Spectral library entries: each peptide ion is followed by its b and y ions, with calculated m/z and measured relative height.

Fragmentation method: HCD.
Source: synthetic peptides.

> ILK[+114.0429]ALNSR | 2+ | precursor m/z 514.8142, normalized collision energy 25
560.3151  100 y5 | 802.4530  100 y6 | 401.7301  86 y6^2 | 458.2722  81 y7^2 | 469.3133  47 b3 |
227.1754  32 b2 | 489.2780  27 y4 | 376.1939  19 y3 | 915.5370  13 y7 | 540.3504  10 b4 |
262.1510  8 y2 | 653.4344  8 b5 | 175.1190  3 y1 | 767.4774  3 b6

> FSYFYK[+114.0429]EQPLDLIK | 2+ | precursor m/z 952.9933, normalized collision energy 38
698.4447  100 y6 | 398.1711  40 b3 | 955.5459  36 y8 | 488.3079  32 y4 | 147.1128  30 y1 |
1197.6837  25 y9 | 260.1969  23 y2 | 373.2809  23 y3 | 235.1077  22 b2 | 1360.7471  12 y10 |
950.4407  10 b6

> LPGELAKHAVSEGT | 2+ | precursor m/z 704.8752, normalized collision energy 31
648.3331  100 y13^2 | 616.8353  30 b12^2 | 645.3461  27 b13^2 | 397.2082  24 b4 | 508.7980  22 b10^2 |
899.4581  21 y9 | 1016.5887  19 b10 | 1198.6062  19 y12 | 552.3140  17 b11^2 | 393.1616  15 y4 |
599.8068  15 y12^2 | 211.1441  13 b2 | 700.3260  11 y7 | 177.0870  10 y2 | 917.5203  10 b9 |
120.0655  9 y1 | 1012.5422  9 y10 | 581.3293  8 b6 | 459.2638  7 b9^2 | 709.4243  7 b7 |
492.2300  5 y5 | 510.2922  5 b5 | 1295.6591  5 y13

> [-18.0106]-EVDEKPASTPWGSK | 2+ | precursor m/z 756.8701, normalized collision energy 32
930.4680  100 y9 | 574.2984  45 y5 | 291.1663  18 y3 | 326.1347  14 b3 | 762.3781  10 y7 |
529.7851  9 y10^2 | 465.7376  8 y9^2 | 833.4152  8 y8 | 234.1448  7 y2 | 675.3461  7 y6 |
147.1128  6 y1 | 477.2456  6 y4 | 211.1077  5 b2 | 594.3064  4 y11^2 | 1058.5629  4 y10 |
455.1772  3 b4 | 680.3250  3 b6 | 939.4418  3 b9 | 640.3013  2 b12^2 | 651.8199  2 y12^2 |
751.3621  2 b7 | 583.2722  1 b5 | 838.3941  1 b8

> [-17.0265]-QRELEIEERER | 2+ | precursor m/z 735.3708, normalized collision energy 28
175.1190  100 y1 | 1295.6227  49 b10 | 881.4363  31 b7 | 718.3478  28 y5 | 1166.5801  28 b9 |
589.3052  26 y4 | 648.3149  25 b10^2 | 639.3097  19 b5 | 268.1404  18 b2 | 1010.4789  18 b8 |
460.2627  17 y3 | 831.4319  12 y6 | 397.1830  10 b3 | 304.1616  9 y2 | 1073.5586  8 y8 |
601.8042  7 y9^2 | 1202.6012  7 y9 | 583.7936  5 b9^2 | 752.3937  4 b6

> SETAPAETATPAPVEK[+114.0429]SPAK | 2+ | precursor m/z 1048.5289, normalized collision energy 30
1137.6262  100 y10 | 854.4492  33 y16^2 | 969.5364  28 y8 | 1238.6740  26 y11 | 1410.7587  16 y13 |
1309.7111  15 y12 | 318.1296  14 b3 | 1707.8912  11 y16 | 315.2027  10 y3 | 217.0819  9 b2 |
644.3726  8 y5 | 402.2347  7 y4 | 773.4152  7 y6 | 686.2991  6 b7 | 889.9678  6 y17^2 |
1040.5735  6 y9 | 389.1667  5 b4 | 787.3469  5 b8 | 959.4316  5 b10 | 557.2566  4 b6 |
858.3840  4 b9 | 1539.8013  4 y14 | 486.2195  3 b5 | 569.3168  3 y10^2 | 1610.8384  3 y15 |
940.4916  2 y18^2 | 147.1128  1 y1 | 619.8406  1 y11^2

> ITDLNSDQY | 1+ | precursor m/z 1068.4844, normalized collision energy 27
330.1660  100 b3 | 759.3519  52 b7 | 557.2930  50 b5 | 443.2500  35 b4 | 310.1397  24 y2 |
644.3250  24 b6 | 887.4105  24 b8 | 739.3257  15 y6 | 215.1390  14 b2 | 425.1667  10 y3 |
512.1987  6 y4 | 854.3527  6 y7 | 955.4003  4 y8

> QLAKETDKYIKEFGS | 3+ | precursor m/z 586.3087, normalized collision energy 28
758.3881  100 y13^2 | 567.2773  67 y5 | 680.3614  67 y6 | 843.4247  56 y7 | 106.0499  44 y1 |
486.2635  44 y8^2 | 163.0713  33 y2 | 242.1499  22 b2 | 594.3008  22 y10^2 | 658.8221  22 y11^2 |
722.8696  22 y12^2 | 814.9302  22 y14^2 | 310.1397  11 y3 | 422.2160  11 y7^2 | 539.2824  11 b9^2

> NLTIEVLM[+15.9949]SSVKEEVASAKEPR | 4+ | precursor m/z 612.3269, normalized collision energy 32
272.1717  100 y2 | 228.1343  93 b2 | 1003.0172  86 y18^2 | 888.9617  69 y16^2 | 758.9019  62 y14^2 |
832.4196  62 y15^2 | 938.4958  52 y17^2 | 687.3784  48 y6 | 669.0139  45 y18^3 | 758.4155  45 y7 |
592.9769  40 y16^3 | 625.9996  40 y17^3 | 740.3911  38 y20^3 | 706.7086  31 y19^3 | 329.1819  29 b3 |
529.3093  21 y4 | 600.3464  19 y5 | 622.3357  19 y11^2 | 175.1190  17 y1 | 715.3859  17 y13^2 |
1115.5691  17 y10 | 401.2143  14 y3 | 379.7114  12 y7^2 | 429.2456  12 y8^2 | 558.2882  12 y10^2 |
555.2822  10 y15^3 | 671.8699  10 y12^2 | 923.9770  10 b17^2 | 1243.6641  10 y11 | 300.6768  7 y5^2

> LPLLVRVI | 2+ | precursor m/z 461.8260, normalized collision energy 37
599.4239  100 y5 | 712.5080  88 y6 | 486.3398  33 y4 | 211.1441  32 b2 | 809.5607  28 y7 |
405.2840  11 y7^2 | 324.2282  8 b3 | 387.2714  7 y3 | 231.1703  2 y2

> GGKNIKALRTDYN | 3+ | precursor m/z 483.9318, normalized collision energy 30
577.8356  100 b11^2 | 133.0608  69 y1 | 659.3673  65 b12^2 | 470.2722  35 b5 | 852.4210  32 y7 |
357.1881  16 b4 | 781.3839  15 y6 | 243.1452  12 b3 | 335.2057  12 b7^2 | 296.1241  9 y2 |
604.3251  9 y10^2 | 469.7983  7 b9^2 | 299.6872  6 b6^2 | 668.3726  6 y11^2 | 490.7616  5 y8^2 |
598.3671  5 b6 | 115.0502  4 b2 | 668.2998  4 y5 | 547.3036  3 y9^2 | 669.4042  3 b7 |
520.3222  2 b10^2 | 696.8834  2 y12^2 | 980.5160  2 y8